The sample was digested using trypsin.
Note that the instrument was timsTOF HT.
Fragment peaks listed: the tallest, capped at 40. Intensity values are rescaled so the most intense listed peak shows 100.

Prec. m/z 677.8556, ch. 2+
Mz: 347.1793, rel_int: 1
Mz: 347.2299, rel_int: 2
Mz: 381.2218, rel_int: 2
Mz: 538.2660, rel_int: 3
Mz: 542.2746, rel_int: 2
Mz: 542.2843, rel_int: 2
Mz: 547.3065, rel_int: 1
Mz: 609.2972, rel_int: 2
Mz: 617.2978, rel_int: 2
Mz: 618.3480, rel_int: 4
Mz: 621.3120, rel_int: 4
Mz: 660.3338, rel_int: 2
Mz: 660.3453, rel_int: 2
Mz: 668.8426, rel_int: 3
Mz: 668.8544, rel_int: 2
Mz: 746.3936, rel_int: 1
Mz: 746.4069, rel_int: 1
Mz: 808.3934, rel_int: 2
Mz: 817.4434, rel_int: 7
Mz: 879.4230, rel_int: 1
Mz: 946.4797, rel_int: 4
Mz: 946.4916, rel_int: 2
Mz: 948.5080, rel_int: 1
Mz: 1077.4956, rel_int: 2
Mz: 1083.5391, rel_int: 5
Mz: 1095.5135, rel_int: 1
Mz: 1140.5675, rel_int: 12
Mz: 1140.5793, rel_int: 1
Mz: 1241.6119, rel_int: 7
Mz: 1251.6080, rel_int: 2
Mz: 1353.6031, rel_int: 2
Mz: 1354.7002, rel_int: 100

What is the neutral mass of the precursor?
1353.697 Da, the result of (m/z minus 1.00728) times 2.

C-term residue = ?
Lysine [K].

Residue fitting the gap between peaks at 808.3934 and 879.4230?
Here the gap is 71.0296, a match for alanine (A) with its residue mass of 71.0371.

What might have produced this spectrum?
LTGHEAQAAESLK [99%]

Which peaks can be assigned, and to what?
347.2299 is y3+, 538.2660 is b5+, 542.2746 is y10++, 547.3065 is y5+, 609.2972 is b6+, 618.3480 is y6+, 621.3120 is y12++, 668.8426 is precursor-H2O++, 746.4069 is y7+, 808.3934 is b8+, 817.4434 is y8+, 879.4230 is b9+, 946.4797 is y9+, 1077.4956 is b11-H2O+, 1083.5391 is y10+, 1095.5135 is b11+, 1140.5675 is y11+, 1241.6119 is y12+, 1354.7002 is precursor+